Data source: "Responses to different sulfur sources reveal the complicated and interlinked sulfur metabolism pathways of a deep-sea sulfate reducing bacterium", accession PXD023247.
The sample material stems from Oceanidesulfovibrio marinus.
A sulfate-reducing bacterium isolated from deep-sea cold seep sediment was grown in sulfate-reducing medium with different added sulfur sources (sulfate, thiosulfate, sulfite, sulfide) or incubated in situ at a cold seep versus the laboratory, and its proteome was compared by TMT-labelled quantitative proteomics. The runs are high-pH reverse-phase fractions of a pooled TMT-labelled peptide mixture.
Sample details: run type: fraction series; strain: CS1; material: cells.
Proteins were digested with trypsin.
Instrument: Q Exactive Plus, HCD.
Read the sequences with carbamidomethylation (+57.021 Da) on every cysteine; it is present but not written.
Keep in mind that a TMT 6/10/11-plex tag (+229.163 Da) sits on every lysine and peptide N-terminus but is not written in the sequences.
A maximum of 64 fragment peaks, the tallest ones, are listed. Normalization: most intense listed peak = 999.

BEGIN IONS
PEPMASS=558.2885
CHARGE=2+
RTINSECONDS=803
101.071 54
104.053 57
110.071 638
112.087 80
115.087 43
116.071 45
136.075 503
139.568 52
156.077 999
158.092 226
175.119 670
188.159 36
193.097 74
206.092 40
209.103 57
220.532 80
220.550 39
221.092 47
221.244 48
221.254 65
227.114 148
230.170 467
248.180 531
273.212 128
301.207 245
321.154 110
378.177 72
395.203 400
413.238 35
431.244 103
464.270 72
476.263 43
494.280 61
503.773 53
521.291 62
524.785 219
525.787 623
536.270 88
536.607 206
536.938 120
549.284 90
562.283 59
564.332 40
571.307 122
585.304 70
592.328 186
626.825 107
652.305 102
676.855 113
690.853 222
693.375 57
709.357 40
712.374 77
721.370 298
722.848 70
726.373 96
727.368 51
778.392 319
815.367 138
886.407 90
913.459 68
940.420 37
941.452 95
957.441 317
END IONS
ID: AYGAEGYR
How sure: 99%
Theoretical neutral mass: 1114.5610 Da
Mass error: +1.3 ppm
Intensity explained: 42%
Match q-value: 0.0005
Taxon: Oceanidesulfovibrio marinus
Precursor neutral mass: 1114.562 Da
Residues the ladder does not order: none
Peak annotations: 112.087 (imm. R-17); 136.075 (imm. Y); 158.092 (y(1)-17); 175.119 (y(1)); 230.170 (intact tag); 273.212 (a(1)); 301.207 (b(1)); 321.154 (y(2)-17); 378.177 (y(3)-17); 395.203 (y(3)); 464.270 (b(2)); 521.291 (b(3)); 549.284 (p-18^2+); 564.332 (a(4)); 592.328 (b(4)); 652.305 (y(6)); 693.375 (a(5)); 721.370 (b(5)); 778.392 (b(6)); 815.367 (y(7)); 913.459 (a(7)); 941.452 (b(7))